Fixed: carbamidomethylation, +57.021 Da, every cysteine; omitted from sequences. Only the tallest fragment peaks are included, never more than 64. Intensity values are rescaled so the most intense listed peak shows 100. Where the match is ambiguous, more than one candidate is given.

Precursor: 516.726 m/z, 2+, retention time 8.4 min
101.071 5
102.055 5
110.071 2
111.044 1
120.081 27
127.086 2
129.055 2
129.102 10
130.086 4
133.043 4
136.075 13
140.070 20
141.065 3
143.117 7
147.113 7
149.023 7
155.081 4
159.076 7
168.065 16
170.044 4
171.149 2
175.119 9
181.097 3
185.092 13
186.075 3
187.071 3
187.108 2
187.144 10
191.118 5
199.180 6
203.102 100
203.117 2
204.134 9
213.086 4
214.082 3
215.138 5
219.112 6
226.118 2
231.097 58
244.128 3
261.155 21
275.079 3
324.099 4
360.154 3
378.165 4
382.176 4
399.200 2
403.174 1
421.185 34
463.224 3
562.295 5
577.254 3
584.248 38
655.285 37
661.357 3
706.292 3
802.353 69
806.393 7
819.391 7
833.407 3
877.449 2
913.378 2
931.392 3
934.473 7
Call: TEFAYCGGK - confident
Molecular formula: C45H65N11O15S | Matched intensity: 72% | Cleavages seen: 8 of 8 | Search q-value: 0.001 | Taxon: Dictyostelium discoideum | Residues the ladder does not order: none
Ion assignments: 203.10: a2 | 802.35: y7 | 231.10: b2 | 584.25: y5 | 655.29: y6 | 421.19: y4 | 120.08: imm(F) | 261.16: y3 | 136.08: imm(Y) | 129.10: y1-H2O | 204.13: y2 | 147.11: y1 | 219.11: FA internal | 191.12: FA-CO internal | 102.06: imm(E) | 130.09: y1-NH3 | 378.17: b3 | 213.09: b2-H2O | 382.18: FAY internal | 133.04: imm(C(cam)) | 324.10: YC internal | 275.08: CGG internal | 931.39: y8 | 244.13: y3-NH3 | 360.15: b3-H2O | 913.38: y8-H2O | 187.11: y2-NH3 | 403.17: y4-H2O

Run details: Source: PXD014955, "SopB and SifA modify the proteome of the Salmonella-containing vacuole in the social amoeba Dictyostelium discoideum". The study's record names Dictyostelium discoideum and Salmonella enterica subsp. enterica serovar Typhimurium str. 14028S. Sample conditions: fraction: gel slice 7. Digestion enzyme: trypsin. The spectra come from Q Exactive, and fragmentation was by HCD.